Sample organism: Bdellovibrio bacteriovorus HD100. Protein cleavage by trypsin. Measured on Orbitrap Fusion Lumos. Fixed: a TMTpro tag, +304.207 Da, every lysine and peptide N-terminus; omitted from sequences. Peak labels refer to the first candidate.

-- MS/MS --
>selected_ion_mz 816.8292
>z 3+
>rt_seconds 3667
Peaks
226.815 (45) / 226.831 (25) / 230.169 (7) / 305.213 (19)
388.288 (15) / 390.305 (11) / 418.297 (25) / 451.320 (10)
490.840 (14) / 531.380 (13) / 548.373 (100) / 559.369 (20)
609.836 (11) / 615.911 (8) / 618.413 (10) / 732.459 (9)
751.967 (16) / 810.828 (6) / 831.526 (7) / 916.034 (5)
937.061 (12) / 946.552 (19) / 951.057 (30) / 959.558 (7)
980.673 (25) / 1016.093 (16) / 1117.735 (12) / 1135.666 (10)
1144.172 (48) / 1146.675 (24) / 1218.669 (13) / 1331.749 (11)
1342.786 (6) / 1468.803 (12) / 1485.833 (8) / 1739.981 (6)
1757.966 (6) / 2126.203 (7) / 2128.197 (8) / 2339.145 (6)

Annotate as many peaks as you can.
305.213 → intact tag
390.305 → a(1)
418.297 → b(1)
451.320 → y(1)
490.840 → y(3)²⁺
531.380 → b(2)
548.373 → y(2)
559.369 → y(4)²⁺
615.911 → y(5)²⁺
618.413 → b(3)
732.459 → b(5)
751.967 → y(8)²⁺
810.828 → precursor-H2O³⁺
831.526 → b(6)
916.034 → y(12)²⁺
946.552 → b(7)
951.057 → b(13)²⁺
959.558 → y(13)²⁺
980.673 → y(3)
1016.093 → y(14)²⁺
1117.735 → y(4)
1218.669 → b(10)
1331.749 → b(11)
1468.803 → b(12)

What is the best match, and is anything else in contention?
- ILSGGVDSNALHKPK (0.99)